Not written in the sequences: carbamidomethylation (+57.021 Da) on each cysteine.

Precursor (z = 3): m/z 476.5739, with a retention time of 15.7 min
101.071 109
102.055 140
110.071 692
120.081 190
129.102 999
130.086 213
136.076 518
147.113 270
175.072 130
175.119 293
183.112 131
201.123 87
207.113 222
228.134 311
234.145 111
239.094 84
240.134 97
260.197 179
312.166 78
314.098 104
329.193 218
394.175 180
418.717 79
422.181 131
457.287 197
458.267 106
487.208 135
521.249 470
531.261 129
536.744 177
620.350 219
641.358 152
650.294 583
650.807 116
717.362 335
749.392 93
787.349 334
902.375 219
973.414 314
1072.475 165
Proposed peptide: KGAVVADHEVCSR (99%)
Modifications: only the fixed ones | Calculated monoisotopic mass: 1426.6987 Da | Matched intensity: 49% | Bond coverage: 8 of 12 | Source protein: GGT1_5 (MEDL_43444, A0A8S3THM7) | Precursor neutral mass: 1426.700 Da | Order taken from the database: K1-V4, C11-S12
What each peak is: 102.06 [immonium E]; 110.07 [immonium H]; 120.08 [b3-H2O++]; 175.12 [y1+]; 228.13 [int. GAV]; 240.13 [b3-NH3+]; 394.18 [y6++]; 422.18 [y3+]; 487.21 [y8++]; 521.25 [y4+]; 536.74 [y9++]; 641.36 [b7+]; 650.29 [y5+]; 787.35 [y6+]; 902.38 [y7+]; 973.41 [y8+]; 1072.48 [y9+]

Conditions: The sample was prepared from Mytilus edulis. enzyme=trypsin. The measurements were made on Q Exactive.